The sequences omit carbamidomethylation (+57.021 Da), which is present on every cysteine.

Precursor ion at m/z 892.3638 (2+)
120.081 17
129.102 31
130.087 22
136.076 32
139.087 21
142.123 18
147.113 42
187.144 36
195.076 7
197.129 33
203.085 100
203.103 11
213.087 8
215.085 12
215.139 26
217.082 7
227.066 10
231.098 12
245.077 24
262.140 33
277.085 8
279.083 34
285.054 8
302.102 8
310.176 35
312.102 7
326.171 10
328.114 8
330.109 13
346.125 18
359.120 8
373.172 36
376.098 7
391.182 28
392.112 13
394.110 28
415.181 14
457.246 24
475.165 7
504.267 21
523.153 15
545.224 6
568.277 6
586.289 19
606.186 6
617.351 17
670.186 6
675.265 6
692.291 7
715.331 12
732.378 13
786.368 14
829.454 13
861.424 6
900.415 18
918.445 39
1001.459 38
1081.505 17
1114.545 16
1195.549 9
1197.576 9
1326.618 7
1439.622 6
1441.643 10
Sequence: M(ox)MDEM(ox)ITNAEEFYK
Est. probability: 0.70
Other possibilities: MM(ox)DEM(ox)ITNAEEFYK, probability 0.25
These differ only in where the modification sits.
Neutral mass: 1782.713 Da
Ion assignments, taking the likeliest candidate: 120.081 (imm F), 129.102 (y1-H2O), 130.087 (y1-NH3), 136.076 (imm Y), 147.113 (y1), 215.085 (b2-CH4SO), 279.083 (b2), 310.176 (y2), 376.098 (b3-H2O), 392.112 (DEM(ox) internal), 394.110 (b3), 457.246 (y3), 523.153 (b4), 568.277 (y4-H2O), 586.289 (y4), 670.186 (b5), 715.331 (y5), 786.368 (y6), 900.415 (y7), 1001.459 (y8), 1114.545 (y9), 1197.576 (y10-CH4SO), 1326.618 (y11-CH4SO), 1441.643 (y12-CH4SO)

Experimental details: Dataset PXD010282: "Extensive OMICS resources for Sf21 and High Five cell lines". Species in the dataset: Spodoptera frugiperda and Trichoplusia ni. Sample conditions: strain: Sf21; material: cells; extract: tryptic peptides, high pH reversed-phase prefractionated; method: MaxQuant Andromeda peak list, HCD FTMS. Protein digestion was performed with trypsin. Note that fragments of known charge are reported as if singly charged.